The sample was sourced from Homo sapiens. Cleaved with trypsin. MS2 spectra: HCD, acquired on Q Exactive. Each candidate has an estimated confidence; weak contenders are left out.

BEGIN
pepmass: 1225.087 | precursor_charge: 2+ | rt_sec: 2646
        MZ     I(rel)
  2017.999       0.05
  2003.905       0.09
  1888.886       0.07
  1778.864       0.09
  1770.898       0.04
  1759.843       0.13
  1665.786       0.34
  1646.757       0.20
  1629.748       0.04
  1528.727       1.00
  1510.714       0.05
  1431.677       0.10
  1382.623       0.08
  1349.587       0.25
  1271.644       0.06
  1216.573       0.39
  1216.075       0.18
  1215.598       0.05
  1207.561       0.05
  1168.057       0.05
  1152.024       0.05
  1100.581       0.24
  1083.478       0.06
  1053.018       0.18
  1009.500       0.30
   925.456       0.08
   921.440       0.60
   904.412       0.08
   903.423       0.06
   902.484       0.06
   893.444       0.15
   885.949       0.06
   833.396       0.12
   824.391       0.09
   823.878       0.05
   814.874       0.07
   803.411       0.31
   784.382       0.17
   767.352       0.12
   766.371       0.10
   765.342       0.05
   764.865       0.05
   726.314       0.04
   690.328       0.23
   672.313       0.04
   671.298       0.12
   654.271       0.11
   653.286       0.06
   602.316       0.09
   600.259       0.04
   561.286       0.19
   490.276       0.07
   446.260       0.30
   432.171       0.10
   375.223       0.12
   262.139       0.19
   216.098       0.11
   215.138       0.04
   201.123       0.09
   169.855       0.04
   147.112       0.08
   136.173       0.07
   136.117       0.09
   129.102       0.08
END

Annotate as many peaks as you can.
129.102 y1-H2O
147.112 y1
201.123 int TV
216.098 b2
262.139 y2
375.223 y3
432.171 b4
446.260 y4
490.276 int PAAIH
561.286 y5
600.259 b6
653.286 b7-H2O
654.271 b7-NH3
671.298 b7
672.313 y6-H2O
690.328 y6
764.865 y14²⁺
765.342 b15-H2O²⁺
766.371 b8-H2O
767.352 b8-NH3
784.382 b8
803.411 y7
814.874 b16-H2O²⁺
823.878 b16²⁺
824.391 y15-H2O²⁺
833.396 y15²⁺
893.444 a9
902.484 y8
903.423 b9-H2O
904.412 b9-NH3
921.440 b9
925.456 y17²⁺
1009.500 y19²⁺
1053.018 y20²⁺
1100.581 y10
1152.024 b22²⁺
1168.057 y22²⁺
1216.075 precursor-H2O²⁺
1216.573 precursor-NH3²⁺
1271.644 y12
1349.587 b13
1431.677 y13
1510.714 y14-H2O
1528.727 y14
1646.757 b16
1665.786 y15
1759.843 b17
1778.864 y16
1888.886 b18
2003.905 b19
2017.999 y19

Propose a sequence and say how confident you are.
NTESPAAIHPC(+57.02)GNPTVIEDALDK [99%]

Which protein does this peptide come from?
Leiomodin-2 (LMOD2, Q6P5Q4), residues 183 to 205.

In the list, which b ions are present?
b2, b4, b6, b7, b8, b9, b13, b16, b17, b18, b19 and b22.